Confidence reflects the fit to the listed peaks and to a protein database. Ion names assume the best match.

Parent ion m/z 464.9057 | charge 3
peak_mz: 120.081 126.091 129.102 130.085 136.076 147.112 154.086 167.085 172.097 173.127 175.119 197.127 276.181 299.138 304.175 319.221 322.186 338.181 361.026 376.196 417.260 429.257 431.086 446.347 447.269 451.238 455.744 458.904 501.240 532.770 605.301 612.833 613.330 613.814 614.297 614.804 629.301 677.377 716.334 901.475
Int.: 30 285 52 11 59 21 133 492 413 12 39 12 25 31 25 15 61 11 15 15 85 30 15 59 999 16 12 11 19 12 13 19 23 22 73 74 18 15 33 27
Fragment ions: 417.260 is b(3); 136.076 is Imm-Y; 175.119 is y(1); 716.334 is y(5); 120.081 is Imm-F; 501.240 is y(3); 629.301 is y(4); 677.377 is b(5); 338.181 is y(2); 458.904 is parent-H2O^3
Likeliest peptide: RLFPYSQYYR
Confidence: 90%
Modifications: none; Elemental formula: C67H93N17O16; Monoisotopic mass: 1391.6986 Da; Source protein: DNA primase small subunit (PRIM1, P49642); Species: Homo sapiens; Stretches of unproven order: R1-F3, P4-Y5

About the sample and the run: Derived from Homo sapiens. The digestion used trypsin. Precursors were fragmented using HCD; instrument: Orbitrap Fusion Lumos.